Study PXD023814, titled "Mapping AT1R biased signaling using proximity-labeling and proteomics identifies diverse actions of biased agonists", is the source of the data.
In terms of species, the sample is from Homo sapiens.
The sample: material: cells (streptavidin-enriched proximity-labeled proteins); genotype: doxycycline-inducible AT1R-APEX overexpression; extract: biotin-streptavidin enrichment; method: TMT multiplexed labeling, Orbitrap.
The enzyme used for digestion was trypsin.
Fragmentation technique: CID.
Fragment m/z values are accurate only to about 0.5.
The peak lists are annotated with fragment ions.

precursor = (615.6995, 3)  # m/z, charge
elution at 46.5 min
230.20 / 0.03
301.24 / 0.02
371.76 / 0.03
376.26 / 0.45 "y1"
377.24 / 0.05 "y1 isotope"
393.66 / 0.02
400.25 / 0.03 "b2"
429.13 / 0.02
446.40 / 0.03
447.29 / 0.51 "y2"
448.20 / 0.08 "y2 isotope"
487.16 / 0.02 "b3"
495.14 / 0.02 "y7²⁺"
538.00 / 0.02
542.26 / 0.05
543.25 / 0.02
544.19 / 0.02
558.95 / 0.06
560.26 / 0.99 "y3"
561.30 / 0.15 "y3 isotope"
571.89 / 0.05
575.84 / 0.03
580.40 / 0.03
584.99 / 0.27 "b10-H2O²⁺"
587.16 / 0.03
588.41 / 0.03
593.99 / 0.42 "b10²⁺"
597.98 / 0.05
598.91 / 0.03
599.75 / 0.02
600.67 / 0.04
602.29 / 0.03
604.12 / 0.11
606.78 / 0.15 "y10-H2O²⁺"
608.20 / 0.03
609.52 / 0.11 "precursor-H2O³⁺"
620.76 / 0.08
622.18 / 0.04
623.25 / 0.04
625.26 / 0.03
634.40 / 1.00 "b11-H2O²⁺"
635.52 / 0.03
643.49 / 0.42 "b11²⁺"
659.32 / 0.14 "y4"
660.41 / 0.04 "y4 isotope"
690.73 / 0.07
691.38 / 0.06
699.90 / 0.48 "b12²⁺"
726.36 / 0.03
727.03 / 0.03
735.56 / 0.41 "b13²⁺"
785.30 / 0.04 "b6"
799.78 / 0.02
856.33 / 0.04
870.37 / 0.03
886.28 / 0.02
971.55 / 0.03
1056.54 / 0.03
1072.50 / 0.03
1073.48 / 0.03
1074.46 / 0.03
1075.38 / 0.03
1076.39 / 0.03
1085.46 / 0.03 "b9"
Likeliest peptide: [TMT6plex]-GISQGLADNTVIAK[TMT6plex]
Conf.: 99%
Other possibilities: none
Elemental formula: C75[13C]8H143N19[15N]2O25
Monoisotopic mass: 1844.0773 Da
Precursor mass error: -0.3 ppm
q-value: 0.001
Source protein: Threonine--tRNA ligase 1, cytoplasmic (TARS1, P26639)
Species: Homo sapiens
Order not shown by the fragments: G1-I2, Q4-L6, D8-N9